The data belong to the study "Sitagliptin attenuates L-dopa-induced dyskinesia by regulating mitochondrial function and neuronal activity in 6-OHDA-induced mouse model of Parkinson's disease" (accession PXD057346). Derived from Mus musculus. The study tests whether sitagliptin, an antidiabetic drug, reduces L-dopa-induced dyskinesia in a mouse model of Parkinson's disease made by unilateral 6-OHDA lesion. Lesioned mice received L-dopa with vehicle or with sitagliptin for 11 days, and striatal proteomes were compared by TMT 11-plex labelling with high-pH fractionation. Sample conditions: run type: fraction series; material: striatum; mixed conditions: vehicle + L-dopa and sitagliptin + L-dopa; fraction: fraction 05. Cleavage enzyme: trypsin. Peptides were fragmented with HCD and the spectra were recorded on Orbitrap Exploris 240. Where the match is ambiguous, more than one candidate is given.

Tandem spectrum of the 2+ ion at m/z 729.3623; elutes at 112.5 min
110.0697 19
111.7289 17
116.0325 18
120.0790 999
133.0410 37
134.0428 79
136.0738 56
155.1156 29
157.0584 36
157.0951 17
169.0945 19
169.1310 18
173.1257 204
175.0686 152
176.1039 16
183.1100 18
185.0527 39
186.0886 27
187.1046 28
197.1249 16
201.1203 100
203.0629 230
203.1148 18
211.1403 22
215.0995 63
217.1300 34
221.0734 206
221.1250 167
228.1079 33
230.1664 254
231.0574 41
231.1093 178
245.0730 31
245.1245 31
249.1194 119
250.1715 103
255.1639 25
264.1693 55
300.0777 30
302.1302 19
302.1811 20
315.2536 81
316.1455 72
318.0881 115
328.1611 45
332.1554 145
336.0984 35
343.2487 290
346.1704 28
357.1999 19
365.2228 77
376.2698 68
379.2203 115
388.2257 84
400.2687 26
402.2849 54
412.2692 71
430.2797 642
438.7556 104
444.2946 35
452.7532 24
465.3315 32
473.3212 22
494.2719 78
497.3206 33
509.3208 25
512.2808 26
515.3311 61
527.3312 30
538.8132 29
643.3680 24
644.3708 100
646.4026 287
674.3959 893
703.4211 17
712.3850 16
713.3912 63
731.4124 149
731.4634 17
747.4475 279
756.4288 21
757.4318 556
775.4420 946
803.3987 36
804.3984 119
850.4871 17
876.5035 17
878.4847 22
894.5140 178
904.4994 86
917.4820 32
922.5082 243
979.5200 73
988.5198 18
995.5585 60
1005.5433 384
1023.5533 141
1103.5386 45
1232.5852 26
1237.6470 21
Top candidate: [TMT6plex]-LSPFTFTVDSD [99%]
PTMs: a TMT 6/10/11-plex tag on the N-terminus; Molecular formula: C64[13C]4H101N12[15N]O22; Calculated mass: 1456.7289 Da; Precursor mass error: -12.9 ppm; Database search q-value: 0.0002; Protein match: V-type proton ATPase subunit a (Tcirg1, Q91W06); Location: 824-834; Organism: Mus musculus; Residues the ladder does not order: none
Explained peaks: y1+ at 134.0428, y2+ at 221.0734, y3+ at 336.0984, b1+ at 343.2487, b2+ at 430.2797, b3+ at 527.3312, b4+ at 674.3959, b5+ at 775.4420, b6+ at 922.5082, b7+ at 1023.5533, b9+ at 1237.6470, y1-H2O+ at 116.0325, y2-H2O+ at 203.0629, y3-H2O+ at 318.0881, b2-H2O+ at 412.2692, b3-H2O+ at 509.3208, b5-H2O+ at 757.4318, b6-H2O+ at 904.4994, b7-H2O+ at 1005.5433, a1+ at 315.2536, a2+ at 402.2849, a4+ at 646.4026, a5+ at 747.4475, a6+ at 894.5140, a7+ at 995.5585, int. TV-CO at 173.1257, int. TV-H2O at 183.1100, int. VD-CO at 187.1046, int. TV at 201.1203, int. VD at 215.0995, int. PF-CO at 217.1300, int. FT-CO at 221.1250, int. FT-H2O at 231.1093, int. PF at 245.1245, int. FT at 249.1194, int. VDS at 302.1302, int. TVD at 316.1455, int. PFT-H2O at 328.1611, int. SPF at 332.1554, int. PFT at 346.1704, imm. F at 120.0790, tag ion at 230.1664